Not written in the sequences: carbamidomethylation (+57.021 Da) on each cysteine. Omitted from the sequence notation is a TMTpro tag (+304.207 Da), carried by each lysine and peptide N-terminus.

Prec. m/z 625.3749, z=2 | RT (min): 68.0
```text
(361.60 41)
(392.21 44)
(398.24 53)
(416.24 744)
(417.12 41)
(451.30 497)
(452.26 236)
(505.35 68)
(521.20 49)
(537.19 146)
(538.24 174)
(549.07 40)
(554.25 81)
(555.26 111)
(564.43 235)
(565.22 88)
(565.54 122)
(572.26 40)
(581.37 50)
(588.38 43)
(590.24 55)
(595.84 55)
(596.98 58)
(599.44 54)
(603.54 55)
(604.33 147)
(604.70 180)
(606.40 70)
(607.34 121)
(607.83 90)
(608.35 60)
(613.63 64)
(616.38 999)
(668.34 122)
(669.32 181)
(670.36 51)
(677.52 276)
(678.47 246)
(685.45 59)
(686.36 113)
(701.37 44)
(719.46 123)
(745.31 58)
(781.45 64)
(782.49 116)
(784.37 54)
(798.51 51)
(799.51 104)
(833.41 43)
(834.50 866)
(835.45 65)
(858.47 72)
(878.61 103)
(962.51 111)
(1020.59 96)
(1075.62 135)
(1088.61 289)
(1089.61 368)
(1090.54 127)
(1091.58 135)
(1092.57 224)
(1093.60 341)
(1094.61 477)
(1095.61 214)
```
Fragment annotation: 392.21: b1 | 398.24: y3-H2O | 416.24: y3 | 417.12: y3+i | 505.35: b2 | 588.38: b3-H2O | 606.40: b3 | 616.38: precursor-H2O²⁺ | 701.37: b4-H2O | 719.46: b4 | 745.31: y6 | 834.50: b5 | 835.45: b5+i | 858.47: y7 | 962.51: b6 | 1075.62: b7
Assignment: SLTLDQLR, firm, 99%
Mods: only the fixed ones
Theoretical neutral mass: 1248.7362 Da
Mass error: -0.8 ppm
Intensity explained: 35%
Backbone bonds with an ion: 7 of 7
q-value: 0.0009
Measured neutral mass: 1248.735 Da

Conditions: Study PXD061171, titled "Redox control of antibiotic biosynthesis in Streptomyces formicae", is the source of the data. The specimen is from Streptomyces formicae. The sample: material: whole-cell biomass; medium: SFM agar; time: 5 days growth. Proteolytic enzyme: trypsin. Run on Orbitrap Eclipse, fragmented with CID. Fragment masses are of low resolution, good to about 0.5 m/z.